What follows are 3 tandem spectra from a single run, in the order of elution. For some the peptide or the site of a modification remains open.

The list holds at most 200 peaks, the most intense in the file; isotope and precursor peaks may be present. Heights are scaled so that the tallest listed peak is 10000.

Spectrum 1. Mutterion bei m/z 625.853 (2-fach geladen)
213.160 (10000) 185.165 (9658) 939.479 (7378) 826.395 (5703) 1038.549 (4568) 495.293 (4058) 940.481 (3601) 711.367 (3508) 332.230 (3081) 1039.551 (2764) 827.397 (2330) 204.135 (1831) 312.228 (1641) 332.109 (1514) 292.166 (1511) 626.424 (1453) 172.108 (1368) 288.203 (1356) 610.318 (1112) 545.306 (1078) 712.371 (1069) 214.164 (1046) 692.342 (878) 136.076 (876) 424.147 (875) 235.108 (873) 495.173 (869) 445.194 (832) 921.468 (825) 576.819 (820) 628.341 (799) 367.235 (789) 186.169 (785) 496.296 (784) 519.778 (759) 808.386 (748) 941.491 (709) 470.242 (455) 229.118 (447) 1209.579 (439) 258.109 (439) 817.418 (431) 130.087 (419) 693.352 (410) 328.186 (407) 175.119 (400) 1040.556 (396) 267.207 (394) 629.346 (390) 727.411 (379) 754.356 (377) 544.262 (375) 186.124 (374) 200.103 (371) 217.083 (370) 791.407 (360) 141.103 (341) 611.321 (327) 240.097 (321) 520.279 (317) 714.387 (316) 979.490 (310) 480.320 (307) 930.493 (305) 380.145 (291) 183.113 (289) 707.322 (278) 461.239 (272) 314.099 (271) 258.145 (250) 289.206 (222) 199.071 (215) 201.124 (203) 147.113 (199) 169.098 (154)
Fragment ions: 147.113: y1 +K, 332.230: y2 +K(cam), 495.293: y3 +Y, 610.318: y4 +D, 711.367: y5 +T, 826.395: y6 +D, 939.479: y7 +L, 470.242: y7²⁺, 1038.549: y8 +V, 519.778: y8²⁺, 213.160: b2 +VL, 312.228: b3 +V, 130.087: y1-NH3, 808.386: y6-H2O, 921.468: y7-H2O, 461.239: y7-H2O²⁺, 185.165: a2, 199.071: internal DT-H2O, 201.124: internal LD-CO, 217.083: internal DT, 229.118: internal LD, 314.099: internal DTD-H2O, 328.186: internal VLD, 332.109: internal DTD, 380.145: internal TDY, 445.194: internal LDTD, 495.173: internal DTDY, 136.076: immonium Y, 186.169: a2+i, 214.164: b2+i, 496.296: y3+i, 520.279: y8²⁺+i, 611.321: y4+i, 712.371: y5+i, 827.397: y6+i, 940.481: y7+i, 941.491: y7+2i, 1039.551: y8+i, 1040.556: y8+2i
Shortlist: {"VLVLDTDYK(cam)K": "tentative, 40%", "VLVLDTDYKK(cam)": "speculative, 35%", "something else": "speculative, 25%"}
The site of the modification is ambiguous.

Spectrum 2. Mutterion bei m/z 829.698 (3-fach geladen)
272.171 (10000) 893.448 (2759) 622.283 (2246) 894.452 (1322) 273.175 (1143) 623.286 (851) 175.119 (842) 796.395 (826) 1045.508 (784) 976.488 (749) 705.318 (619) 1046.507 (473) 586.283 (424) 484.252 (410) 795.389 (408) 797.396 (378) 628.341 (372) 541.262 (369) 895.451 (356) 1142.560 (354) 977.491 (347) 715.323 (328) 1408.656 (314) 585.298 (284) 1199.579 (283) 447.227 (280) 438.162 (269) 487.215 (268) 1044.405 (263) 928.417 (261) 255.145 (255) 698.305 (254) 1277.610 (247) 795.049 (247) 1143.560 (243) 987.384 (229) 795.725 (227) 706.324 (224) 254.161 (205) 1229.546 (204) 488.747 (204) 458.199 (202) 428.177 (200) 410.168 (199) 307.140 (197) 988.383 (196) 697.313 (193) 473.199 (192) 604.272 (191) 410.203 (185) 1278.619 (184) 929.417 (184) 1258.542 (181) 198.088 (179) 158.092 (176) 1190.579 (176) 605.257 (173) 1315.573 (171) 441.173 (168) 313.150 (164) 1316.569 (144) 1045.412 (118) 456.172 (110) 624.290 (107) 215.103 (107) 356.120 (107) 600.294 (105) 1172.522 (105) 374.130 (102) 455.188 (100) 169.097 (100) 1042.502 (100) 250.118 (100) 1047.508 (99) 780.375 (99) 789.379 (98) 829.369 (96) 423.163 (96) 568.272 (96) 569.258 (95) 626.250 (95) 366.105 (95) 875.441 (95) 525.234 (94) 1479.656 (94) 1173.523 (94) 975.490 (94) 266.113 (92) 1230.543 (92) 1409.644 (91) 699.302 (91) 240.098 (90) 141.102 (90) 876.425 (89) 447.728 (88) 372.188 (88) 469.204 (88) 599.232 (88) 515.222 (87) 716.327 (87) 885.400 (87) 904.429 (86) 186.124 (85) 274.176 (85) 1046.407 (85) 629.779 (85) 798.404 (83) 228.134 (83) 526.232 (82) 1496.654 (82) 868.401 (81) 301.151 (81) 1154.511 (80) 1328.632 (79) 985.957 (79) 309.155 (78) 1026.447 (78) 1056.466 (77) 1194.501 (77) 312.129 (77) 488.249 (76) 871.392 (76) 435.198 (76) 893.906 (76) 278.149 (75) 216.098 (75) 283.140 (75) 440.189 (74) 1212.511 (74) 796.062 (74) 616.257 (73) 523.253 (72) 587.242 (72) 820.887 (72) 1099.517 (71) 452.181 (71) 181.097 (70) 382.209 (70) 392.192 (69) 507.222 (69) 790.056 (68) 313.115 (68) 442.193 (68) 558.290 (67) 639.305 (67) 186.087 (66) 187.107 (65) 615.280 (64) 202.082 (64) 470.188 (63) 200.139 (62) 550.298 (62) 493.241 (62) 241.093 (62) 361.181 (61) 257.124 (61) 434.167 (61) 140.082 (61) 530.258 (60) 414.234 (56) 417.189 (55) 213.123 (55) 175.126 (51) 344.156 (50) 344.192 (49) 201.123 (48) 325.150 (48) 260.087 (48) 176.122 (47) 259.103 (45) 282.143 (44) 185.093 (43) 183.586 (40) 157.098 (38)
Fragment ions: 175.119: y1 +R, 272.171: y2 +P, 484.252: y4 +PD, 585.298: y5 +T, 796.395: y7 +PN, 893.448: y8 +P, 447.227: y8²⁺, 1258.542: y11 +PST(ph), 629.779: y11²⁺, 1315.573: y12 +G, 1194.501: y23²⁺, 215.103: b2 +VD, 473.199: b5 +GSN, 586.283: b6 +L, 715.323: b7 +E, 1172.522: b12, 1229.546: b13 +G, 158.092: y1-NH3, 254.161: y2-H2O, 255.145: y2-NH3, 875.441: y8-H2O, 876.425: y8-NH3, 976.488: y9-H3PO4, 488.747: y9-H3PO4²⁺, 455.188: b5-H2O, 456.172: b5-NH3, 568.272: b6-H2O, 569.258: b6-NH3, 697.313: b7-H2O, 698.305: b7-NH3, 1026.447: b11-H2O, 1154.511: b12-H2O, 1212.511: b13-NH3, 1496.654: b16-H3PO4, 187.107: a2, 558.290: a6, 157.098: internal PS-CO, 185.093: internal PS, 186.087: internal QG, 198.088: internal SQ-H2O, 200.139: internal NL-CO, 202.082: internal SN, 216.098: internal SQ, 228.134: internal NL, 241.093: internal GSN-H2O, 257.124: internal QQ, 259.103: internal GSN, 260.087: internal DGS, 283.140: internal QGP, 309.155: internal PPN, 313.150: internal PNT, 344.156: internal SQQ, 366.105: internal PST(ph), 372.188: internal GSNL, 374.130: internal DGSN, 410.203: internal PPNT, 428.177: internal NTPD, 525.234: internal PNTPD, 622.283: internal PPNTPD, 176.122: y1+i, 273.175: y2+i, 274.176: y2+2i, 447.728: y8²⁺+i, 623.286: internal PPNTPD+i, 624.290: internal PPNTPD+2i, 699.302: b7-NH3+i, 716.327: b7+i, 797.396: y7+i, 798.404: y7+2i, 894.452: y8+i, 895.451: y8+2i, 977.491: y9-H3PO4+i, 1173.523: b12+i, 1230.543: b13+i, 1316.569: y12+i
Shortlist: {"VDGSNLEGGSQQGPST(ph)PPNTPDPR": "good, 95%"}

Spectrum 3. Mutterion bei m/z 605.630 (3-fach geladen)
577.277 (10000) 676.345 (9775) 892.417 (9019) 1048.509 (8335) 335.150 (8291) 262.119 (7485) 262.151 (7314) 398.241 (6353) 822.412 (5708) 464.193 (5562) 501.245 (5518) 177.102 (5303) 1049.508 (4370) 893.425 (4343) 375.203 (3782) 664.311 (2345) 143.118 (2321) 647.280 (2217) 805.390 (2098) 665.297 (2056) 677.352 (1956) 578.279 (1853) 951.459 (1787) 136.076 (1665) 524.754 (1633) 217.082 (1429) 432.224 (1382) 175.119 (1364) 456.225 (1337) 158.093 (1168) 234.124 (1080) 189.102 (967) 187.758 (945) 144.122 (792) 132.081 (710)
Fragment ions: 175.119: y1 +R, 335.150: y2 +C(cam), 464.193: y3 +E, 577.277: y4 +I, 676.345: y5 +V, 805.390: y6 +E, 892.417: y7 +S, 262.119: b2 +(cam)-FG, 375.203: b3 +I, 432.224: b4 +G, 158.093: y1-NH3, 501.245: b5-H2O, 664.311: b6-H2O, 177.102: a1, 234.124: a2, 217.082: internal SE, 136.076: immonium Y, 578.279: y4+i, 677.352: y5+i, 893.425: y7+i
Shortlist: {"(cam)-FGIGSYLQSEVIEC(cam)R": "fair, 75%", "something else": "speculative, 25%"}

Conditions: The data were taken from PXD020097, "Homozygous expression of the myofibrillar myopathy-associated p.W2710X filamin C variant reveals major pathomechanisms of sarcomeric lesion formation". Source organism: Mus musculus. Laser microdissection of type I and II soleus fiber sarcoplasm; formic acid lysis, reduction/alkylation, tryptic digestion; ~200 ng peptides on UltiMate 3000 nano LC coupled to Q Exactive, label-free DDA; Mascot search, spectral counting. The sample: material: soleus muscle fiber sarcoplasm, laser-microdissected; extract: tryptic digest. Cleaved with trypsin. For these measurements the instrument was Q Exactive.